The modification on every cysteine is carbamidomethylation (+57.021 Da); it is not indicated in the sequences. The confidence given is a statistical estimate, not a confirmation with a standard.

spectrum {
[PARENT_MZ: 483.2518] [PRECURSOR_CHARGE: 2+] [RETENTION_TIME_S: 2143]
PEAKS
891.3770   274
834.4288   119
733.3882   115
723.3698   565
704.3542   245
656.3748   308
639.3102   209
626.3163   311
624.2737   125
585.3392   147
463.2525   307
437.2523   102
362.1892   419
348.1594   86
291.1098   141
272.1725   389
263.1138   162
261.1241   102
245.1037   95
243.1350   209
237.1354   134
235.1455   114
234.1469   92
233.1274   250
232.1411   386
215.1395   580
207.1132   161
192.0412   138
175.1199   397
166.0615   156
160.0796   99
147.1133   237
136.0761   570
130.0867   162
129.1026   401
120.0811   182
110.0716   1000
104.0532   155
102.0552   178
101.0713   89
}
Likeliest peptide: LEPYSAASK
Probability: 99%
Molecular formula: C43H68N10O15 | Precursor mass error: +2.6 ppm | Bonds covered: 5 of 8 | Source protein: Vesicle tethering protein Uso1/P115-like head domain-containing protein (A0A8R2R3D2) | Measured neutral mass: 964.489 Da | Order not fixed by the main ion series: L1-E2, S5-A7
Peaks accounted for: 147.1133 y1, 234.1469 y2, 463.2525 y5, 626.3163 y6, 723.3698 y7, 362.1892 y7²⁺, 243.1350 b2, 129.1026 y1-H2O, 130.0867 y1-NH3, 215.1395 a2, 348.1594 int(PYS), 102.0552 imm(E), 136.0761 imm(Y)

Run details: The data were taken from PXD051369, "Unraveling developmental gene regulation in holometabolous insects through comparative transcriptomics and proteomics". The material is from Bombyx mori. The sample: material: whole animal; time: pupa, day 3 post-pupation; stage: pupa. The proteins had been digested by trypsin. Run on Orbitrap Exploris 480, fragmented with HCD.